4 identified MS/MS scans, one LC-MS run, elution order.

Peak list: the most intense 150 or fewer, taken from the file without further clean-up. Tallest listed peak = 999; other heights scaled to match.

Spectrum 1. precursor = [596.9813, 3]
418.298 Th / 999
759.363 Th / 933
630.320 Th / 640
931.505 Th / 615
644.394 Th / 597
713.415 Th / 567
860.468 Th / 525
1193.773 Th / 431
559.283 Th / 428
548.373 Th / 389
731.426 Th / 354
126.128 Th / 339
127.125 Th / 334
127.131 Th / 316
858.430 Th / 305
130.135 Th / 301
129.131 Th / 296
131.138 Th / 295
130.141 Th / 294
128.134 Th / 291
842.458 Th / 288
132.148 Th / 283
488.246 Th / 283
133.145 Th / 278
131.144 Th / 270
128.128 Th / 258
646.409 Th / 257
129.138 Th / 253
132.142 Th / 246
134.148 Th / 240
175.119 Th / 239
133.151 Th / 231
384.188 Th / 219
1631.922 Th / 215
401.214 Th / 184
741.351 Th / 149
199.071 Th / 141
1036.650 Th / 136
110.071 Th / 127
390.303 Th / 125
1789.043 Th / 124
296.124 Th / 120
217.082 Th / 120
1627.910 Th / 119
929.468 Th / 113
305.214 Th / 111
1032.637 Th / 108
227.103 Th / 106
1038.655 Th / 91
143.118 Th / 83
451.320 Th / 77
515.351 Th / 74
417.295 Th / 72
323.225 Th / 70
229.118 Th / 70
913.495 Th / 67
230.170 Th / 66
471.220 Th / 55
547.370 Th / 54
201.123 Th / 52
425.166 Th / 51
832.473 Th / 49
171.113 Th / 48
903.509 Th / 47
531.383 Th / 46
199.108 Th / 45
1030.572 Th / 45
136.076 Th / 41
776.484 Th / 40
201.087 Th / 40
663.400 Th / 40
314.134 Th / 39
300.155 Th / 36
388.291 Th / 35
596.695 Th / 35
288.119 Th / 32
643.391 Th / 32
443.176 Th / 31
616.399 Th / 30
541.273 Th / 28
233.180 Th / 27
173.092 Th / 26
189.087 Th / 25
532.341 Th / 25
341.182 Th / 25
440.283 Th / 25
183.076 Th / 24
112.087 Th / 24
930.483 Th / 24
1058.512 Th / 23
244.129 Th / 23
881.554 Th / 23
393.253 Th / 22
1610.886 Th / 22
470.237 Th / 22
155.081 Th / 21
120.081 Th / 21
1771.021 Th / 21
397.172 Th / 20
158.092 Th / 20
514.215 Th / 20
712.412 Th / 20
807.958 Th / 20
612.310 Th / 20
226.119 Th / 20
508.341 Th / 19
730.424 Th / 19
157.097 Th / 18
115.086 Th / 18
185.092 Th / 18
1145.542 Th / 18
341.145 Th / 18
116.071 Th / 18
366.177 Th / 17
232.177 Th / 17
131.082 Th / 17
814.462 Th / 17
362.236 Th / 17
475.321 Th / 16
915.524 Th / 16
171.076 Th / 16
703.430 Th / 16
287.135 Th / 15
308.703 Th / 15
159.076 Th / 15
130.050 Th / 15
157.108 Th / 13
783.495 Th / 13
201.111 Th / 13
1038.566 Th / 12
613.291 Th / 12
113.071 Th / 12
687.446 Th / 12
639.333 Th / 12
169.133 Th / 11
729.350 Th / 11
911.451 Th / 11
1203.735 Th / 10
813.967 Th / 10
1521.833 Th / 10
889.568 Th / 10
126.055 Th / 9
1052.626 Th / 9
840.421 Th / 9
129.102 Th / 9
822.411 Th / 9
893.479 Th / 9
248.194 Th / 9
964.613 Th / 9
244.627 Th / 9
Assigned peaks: 175.12 y1 | 401.21 y3 | 201.11 y3^2 | 488.25 y4 | 244.63 y4^2 | 559.28 y5 | 630.32 y6 | 759.36 y7 | 858.43 y8 | 929.47 y9 | 1058.51 y10 | 1145.54 y11 | 418.30 b1 | 515.35 b2 | 644.39 b3 | 731.43 b4 | 860.47 b5 | 931.51 b6 | 1030.57 b7 | 157.11 y1-H2O | 158.09 y1-NH3 | 287.14 y2-NH3 | 384.19 y3-NH3 | 470.24 y4-H2O | 471.22 y4-NH3 | 541.27 y5-H2O | 612.31 y6-H2O | 613.29 y6-NH3 | 741.35 y7-H2O | 840.42 y8-H2O | 911.45 y9-H2O | 713.42 b4-H2O | 842.46 b5-H2O | 913.50 b6-H2O | 390.30 a1 | 616.40 a3 | 703.43 a4 | 832.47 a5 | 903.51 a6 | 131.08 internal AS-CO | 143.12 internal AV-CO | 157.10 internal SP-CO | 159.08 internal AS | 171.11 internal AV | 173.09 internal EA-CO | 183.08 internal EA-H2O | 185.09 internal SP | 189.09 internal ES-CO | 199.07 internal ES-H2O | 199.11 internal PE-CO | 201.09 internal EA | 201.12 internal VE-CO | 217.08 internal ES | 227.10 internal PE | 229.12 internal VE | 288.12 internal SEA | 296.12 internal PES-H2O | 300.16 internal EAV | 314.13 internal PES | 443.18 internal PESE | 514.22 internal PESEA | 112.09 R-NH3 immonium | 305.21 cleaved tag | 126.13 reporter | 127.13 reporter | 127.13 reporter | 128.13 reporter | 128.13 reporter | 129.13 reporter | 129.14 reporter | 130.14 reporter | 130.14 reporter | 131.14 reporter | 131.14 reporter | 132.14 reporter | 132.15 reporter | 133.15 reporter | 133.15 reporter | 134.15 reporter
Putative peptide: [TMTpro]-LPESEAVEAASPER
Match probability: 99%

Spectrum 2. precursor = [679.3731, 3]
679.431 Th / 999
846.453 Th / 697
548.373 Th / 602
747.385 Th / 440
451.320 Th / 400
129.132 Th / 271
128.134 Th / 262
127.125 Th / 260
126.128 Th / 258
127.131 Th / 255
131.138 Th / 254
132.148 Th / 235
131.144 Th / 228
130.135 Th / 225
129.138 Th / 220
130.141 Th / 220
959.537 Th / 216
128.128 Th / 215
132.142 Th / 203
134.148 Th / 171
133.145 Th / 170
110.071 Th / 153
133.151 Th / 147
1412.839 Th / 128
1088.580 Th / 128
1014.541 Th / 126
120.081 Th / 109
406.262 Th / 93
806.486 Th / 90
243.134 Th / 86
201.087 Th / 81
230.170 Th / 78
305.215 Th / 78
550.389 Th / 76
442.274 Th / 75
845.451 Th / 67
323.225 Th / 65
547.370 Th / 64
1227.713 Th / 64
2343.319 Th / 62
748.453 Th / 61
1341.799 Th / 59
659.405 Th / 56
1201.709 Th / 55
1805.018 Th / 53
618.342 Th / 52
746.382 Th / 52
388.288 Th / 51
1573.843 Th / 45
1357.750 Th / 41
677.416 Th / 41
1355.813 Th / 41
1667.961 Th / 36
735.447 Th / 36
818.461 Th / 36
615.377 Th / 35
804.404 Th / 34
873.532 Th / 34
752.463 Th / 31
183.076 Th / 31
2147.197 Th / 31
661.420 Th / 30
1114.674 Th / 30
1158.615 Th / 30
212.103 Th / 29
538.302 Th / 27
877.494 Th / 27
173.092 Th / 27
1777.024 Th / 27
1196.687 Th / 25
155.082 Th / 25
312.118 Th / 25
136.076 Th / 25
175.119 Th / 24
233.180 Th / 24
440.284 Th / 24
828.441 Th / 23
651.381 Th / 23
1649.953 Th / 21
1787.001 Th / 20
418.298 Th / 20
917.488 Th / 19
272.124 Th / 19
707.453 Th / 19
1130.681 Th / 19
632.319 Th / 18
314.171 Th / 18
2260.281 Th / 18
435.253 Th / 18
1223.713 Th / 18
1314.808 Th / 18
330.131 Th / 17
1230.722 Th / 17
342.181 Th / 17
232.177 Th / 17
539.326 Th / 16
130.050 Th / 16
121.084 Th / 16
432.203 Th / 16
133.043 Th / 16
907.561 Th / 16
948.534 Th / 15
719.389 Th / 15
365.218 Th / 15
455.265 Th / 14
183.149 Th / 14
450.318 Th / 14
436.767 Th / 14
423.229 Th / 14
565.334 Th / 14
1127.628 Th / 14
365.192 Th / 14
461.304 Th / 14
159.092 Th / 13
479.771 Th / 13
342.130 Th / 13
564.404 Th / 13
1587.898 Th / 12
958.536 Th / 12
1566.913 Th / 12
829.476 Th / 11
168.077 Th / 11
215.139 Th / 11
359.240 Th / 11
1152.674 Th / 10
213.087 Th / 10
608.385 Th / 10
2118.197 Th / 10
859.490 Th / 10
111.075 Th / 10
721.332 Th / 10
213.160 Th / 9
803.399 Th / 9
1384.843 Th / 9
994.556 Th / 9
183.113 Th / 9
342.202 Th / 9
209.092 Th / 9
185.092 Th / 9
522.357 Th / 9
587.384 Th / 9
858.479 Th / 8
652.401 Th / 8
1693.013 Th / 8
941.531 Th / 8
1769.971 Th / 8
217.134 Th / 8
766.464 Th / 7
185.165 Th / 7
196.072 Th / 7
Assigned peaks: 451.32 y1 | 548.37 y2 | 677.42 y3 | 748.45 y4 | 877.49 y5 | 948.53 y6 | 406.26 b1 | 618.34 b3 | 747.39 b4 | 846.45 b5 | 959.54 b6 | 1088.58 b7 | 659.41 y3-H2O | 859.49 y5-H2O | 828.44 b5-H2O | 941.53 b6-H2O | 719.39 a4 | 818.46 a5 | 173.09 internal EA-CO | 183.08 internal EA-H2O | 185.09 internal PD-CO | 185.17 internal VL-CO | 201.09 internal EA | 213.09 internal PD | 213.16 internal VL | 215.14 internal LE-CO | 243.13 internal LE | 272.12 internal AEA | 312.12 internal EAE-H2O | 314.17 internal LEA | 330.13 internal EAE | 342.13 internal PDE | 342.20 internal EVL | 305.22 cleaved tag | 126.13 reporter | 127.13 reporter | 127.13 reporter | 128.13 reporter | 128.13 reporter | 129.13 reporter | 129.14 reporter | 130.14 reporter | 130.14 reporter | 131.14 reporter | 131.14 reporter | 132.14 reporter | 132.15 reporter | 133.15 reporter | 133.15 reporter | 134.15 reporter
Putative peptide: [TMTpro]-TPDEVLEAEAEPK[TMTpro]
Match probability: 99%

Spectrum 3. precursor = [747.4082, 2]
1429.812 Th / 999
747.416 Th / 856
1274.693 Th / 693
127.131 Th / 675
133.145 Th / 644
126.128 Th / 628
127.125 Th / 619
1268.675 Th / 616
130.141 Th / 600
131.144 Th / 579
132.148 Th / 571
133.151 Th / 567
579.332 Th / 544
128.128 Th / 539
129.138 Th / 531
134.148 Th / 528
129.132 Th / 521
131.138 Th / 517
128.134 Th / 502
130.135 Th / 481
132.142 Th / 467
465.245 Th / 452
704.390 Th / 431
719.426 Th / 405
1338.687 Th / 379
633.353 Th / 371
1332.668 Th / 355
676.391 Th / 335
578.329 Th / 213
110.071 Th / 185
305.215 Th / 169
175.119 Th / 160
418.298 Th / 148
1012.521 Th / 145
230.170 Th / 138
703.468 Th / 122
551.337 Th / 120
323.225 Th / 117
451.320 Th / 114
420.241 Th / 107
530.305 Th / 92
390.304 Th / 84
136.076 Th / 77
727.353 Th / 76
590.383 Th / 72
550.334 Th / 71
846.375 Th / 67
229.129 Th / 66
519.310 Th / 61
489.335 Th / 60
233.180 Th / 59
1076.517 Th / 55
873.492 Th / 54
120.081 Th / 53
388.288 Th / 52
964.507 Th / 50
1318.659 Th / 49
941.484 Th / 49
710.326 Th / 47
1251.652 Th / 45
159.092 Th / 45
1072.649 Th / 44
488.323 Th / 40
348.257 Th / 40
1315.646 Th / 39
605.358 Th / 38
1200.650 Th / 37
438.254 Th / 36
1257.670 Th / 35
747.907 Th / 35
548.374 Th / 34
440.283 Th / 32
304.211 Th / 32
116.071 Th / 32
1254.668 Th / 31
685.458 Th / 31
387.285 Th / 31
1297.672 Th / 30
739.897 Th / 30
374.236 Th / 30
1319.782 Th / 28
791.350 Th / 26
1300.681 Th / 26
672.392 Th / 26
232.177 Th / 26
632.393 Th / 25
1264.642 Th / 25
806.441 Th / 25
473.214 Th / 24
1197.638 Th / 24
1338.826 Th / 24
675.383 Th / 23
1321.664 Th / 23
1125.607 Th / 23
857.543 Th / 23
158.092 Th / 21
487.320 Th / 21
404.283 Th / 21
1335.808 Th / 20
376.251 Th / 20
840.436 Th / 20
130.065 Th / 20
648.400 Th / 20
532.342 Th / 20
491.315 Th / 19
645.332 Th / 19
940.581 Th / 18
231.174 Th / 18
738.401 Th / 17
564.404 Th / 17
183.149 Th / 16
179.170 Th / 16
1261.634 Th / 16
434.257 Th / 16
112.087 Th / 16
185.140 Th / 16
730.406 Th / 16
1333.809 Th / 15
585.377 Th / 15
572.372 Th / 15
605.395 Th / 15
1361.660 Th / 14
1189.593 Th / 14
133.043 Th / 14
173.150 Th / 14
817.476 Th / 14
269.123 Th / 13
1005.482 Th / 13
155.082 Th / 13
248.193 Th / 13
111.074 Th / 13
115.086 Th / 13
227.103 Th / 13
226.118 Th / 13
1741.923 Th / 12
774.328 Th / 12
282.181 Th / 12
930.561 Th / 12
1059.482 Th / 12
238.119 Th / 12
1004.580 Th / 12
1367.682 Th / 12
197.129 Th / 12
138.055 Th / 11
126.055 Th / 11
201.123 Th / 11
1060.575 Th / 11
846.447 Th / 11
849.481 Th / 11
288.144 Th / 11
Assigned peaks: 175.12 y1 | 791.35 y6 | 1005.48 y8 | 1076.52 y9 | 418.30 b1 | 489.34 b2 | 590.38 b3 | 703.47 b4 | 857.54 b6 | 1004.58 b7 | 158.09 y1-NH3 | 473.21 y3-NH3 | 727.35 y6-CH4SO | 774.33 y6-NH3 | 840.44 y7-CH4SO | 941.48 y8-CH4SO | 1012.52 y9-CH4SO | 572.37 b3-H2O | 685.46 b4-H2O | 940.58 b7-CH4SO | 390.30 a1 | 738.40 precursor-H2O^2 | 112.09 R-NH3 immonium | 159.09 W immonium | 305.22 cleaved tag | 126.13 reporter | 127.13 reporter | 127.13 reporter | 128.13 reporter | 128.13 reporter | 129.13 reporter | 129.14 reporter | 130.14 reporter | 130.14 reporter | 131.14 reporter | 131.14 reporter | 132.14 reporter | 132.15 reporter | 133.15 reporter | 133.15 reporter | 134.15 reporter
Putative peptide: [TMTpro]-IATLPGM[Oxidation]WER
Match probability: 90%

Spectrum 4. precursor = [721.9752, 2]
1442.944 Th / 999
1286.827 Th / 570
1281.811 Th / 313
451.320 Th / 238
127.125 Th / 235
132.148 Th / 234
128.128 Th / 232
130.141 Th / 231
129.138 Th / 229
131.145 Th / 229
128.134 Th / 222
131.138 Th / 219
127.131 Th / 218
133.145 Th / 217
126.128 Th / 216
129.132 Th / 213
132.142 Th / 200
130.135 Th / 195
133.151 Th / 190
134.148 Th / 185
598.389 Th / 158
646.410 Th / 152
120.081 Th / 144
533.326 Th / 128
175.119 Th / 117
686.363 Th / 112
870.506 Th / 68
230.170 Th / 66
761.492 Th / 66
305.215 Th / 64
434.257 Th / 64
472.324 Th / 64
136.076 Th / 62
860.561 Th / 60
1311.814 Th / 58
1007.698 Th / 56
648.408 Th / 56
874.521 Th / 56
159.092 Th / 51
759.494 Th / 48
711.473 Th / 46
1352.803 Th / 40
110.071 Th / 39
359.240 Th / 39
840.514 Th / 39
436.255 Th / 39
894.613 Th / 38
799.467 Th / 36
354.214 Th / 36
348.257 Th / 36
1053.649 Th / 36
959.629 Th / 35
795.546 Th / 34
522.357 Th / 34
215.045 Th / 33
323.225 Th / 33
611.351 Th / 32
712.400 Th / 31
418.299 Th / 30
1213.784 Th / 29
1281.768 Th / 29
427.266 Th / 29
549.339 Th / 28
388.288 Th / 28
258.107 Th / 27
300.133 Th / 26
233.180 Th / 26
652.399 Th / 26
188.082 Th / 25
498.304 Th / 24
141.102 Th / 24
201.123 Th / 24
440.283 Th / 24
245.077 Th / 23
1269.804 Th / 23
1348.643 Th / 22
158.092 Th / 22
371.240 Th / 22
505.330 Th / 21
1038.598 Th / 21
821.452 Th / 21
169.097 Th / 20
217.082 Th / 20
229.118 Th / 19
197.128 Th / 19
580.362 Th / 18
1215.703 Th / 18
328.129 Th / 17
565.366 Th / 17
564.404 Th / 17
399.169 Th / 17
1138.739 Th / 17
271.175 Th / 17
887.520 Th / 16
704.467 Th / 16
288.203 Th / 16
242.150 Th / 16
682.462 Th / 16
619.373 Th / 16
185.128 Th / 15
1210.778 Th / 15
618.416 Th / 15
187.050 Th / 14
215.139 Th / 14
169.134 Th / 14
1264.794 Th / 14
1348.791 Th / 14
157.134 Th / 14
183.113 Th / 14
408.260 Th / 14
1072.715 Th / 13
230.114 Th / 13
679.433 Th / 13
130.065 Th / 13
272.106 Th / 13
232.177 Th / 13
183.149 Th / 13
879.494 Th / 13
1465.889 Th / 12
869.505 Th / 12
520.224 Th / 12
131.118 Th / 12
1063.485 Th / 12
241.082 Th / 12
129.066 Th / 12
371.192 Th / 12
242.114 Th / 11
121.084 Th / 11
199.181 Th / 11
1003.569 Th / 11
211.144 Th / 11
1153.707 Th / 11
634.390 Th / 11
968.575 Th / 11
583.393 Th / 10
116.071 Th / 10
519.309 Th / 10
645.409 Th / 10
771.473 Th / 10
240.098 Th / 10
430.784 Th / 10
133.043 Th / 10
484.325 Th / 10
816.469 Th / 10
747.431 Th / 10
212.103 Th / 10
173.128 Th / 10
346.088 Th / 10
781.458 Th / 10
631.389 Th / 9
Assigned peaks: 175.12 y1 | 371.24 y3 | 484.33 y4 | 583.39 y5 | 682.46 y6 | 795.55 y7 | 894.61 y8 | 1007.70 y9 | 436.26 b1 | 549.34 b2 | 648.41 b3 | 761.49 b4 | 860.56 b5 | 959.63 b6 | 1072.72 b7 | 158.09 y1-NH3 | 354.21 y3-NH3 | 408.26 a1 | 1442.94 precursor | 305.22 cleaved tag | 126.13 reporter | 127.13 reporter | 127.13 reporter | 128.13 reporter | 128.13 reporter | 129.13 reporter | 129.14 reporter | 130.14 reporter | 130.14 reporter | 131.14 reporter | 131.15 reporter | 132.14 reporter | 132.15 reporter | 133.15 reporter | 133.15 reporter | 134.15 reporter
Putative peptide: [TMTpro]-MLVIVVLPVR
Match probability: 90%

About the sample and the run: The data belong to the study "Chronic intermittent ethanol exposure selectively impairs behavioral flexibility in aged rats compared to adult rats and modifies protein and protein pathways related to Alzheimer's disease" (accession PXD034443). Sample species: Rattus norvegicus. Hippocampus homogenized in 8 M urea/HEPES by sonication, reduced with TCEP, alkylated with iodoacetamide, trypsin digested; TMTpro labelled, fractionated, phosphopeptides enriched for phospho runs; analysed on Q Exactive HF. Sample details: material: hippocampus; time: young adult (8 weeks old at start); tmt mix: ethanol gavage and water gavage rats; fraction: 9. Digestion was done with trypsin. The instrument in this experiment was Q Exactive HF.